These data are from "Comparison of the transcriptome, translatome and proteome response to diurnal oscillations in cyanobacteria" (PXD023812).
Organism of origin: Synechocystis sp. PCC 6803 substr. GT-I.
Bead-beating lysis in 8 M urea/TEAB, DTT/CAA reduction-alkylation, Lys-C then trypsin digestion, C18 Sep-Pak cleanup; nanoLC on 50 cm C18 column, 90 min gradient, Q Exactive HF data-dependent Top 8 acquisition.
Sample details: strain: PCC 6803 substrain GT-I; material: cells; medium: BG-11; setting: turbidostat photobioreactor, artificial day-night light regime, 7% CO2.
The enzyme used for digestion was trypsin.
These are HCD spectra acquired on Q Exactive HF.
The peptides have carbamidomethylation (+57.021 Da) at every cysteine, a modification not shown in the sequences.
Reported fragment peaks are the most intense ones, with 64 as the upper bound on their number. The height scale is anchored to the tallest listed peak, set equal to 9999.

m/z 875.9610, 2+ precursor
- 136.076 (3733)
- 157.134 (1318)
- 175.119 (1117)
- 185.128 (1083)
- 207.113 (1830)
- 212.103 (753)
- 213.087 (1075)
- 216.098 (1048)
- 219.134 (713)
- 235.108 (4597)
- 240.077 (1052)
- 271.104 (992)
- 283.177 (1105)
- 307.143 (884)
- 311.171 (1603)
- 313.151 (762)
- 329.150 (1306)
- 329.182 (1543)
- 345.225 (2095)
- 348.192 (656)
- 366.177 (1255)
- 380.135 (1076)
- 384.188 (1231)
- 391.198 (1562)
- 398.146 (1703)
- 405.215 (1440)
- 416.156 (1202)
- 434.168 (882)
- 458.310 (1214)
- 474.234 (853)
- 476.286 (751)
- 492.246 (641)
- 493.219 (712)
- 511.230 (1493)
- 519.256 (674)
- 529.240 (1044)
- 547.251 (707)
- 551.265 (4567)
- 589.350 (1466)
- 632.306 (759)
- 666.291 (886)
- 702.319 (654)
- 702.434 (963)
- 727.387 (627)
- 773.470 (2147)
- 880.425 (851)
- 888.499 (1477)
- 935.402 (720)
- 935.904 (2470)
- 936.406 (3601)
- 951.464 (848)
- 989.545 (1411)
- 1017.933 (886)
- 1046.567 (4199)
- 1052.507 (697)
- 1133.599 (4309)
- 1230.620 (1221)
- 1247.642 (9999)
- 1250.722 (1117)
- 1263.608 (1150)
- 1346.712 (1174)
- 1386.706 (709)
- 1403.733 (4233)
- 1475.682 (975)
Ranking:
1) YAIGVNSGTDALMIGLR, secure
Mods: none
Elemental formula: C76H127N21O24S
Calculated mass: 1749.9084 Da
Error: -0.5 ppm
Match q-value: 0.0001
From protein: Pleiotropic regulatory protein (degT, P74668)
Location: 53-69
Organism: Synechocystis sp.
Neutral mass: 1749.907 Da
What each peak is:
m/z 175.119: y1 +R
m/z 345.225: y3 +GL
m/z 458.310: y4 +I
m/z 589.350: y5 +M
m/z 702.434: y6 +L
m/z 773.470: y7 +A
m/z 888.499: y8 +D
m/z 989.545: y9 +T
m/z 1046.567: y10 +G
m/z 1133.599: y11 +S
m/z 1247.642: y12 +N
m/z 1346.712: y13 +V
m/z 1403.733: y14 +G
m/z 235.108: b2 +YA
m/z 348.192: b3 +I
m/z 405.215: b4 +G
m/z 1230.620: y12-17
m/z 1386.706: y14-17
m/z 207.113: a2
m/z 136.076: immonium Y
Probable second peptide in the scan: AINESDMCMVPDPNTATIDPFCK, 3+, precursor 876.05. Ions: b2 185.128, y2 307.143, y4 551.265, y5 666.291, y7 880.425, y8 951.464, y9 1052.507, y11 1263.608, y13 1475.682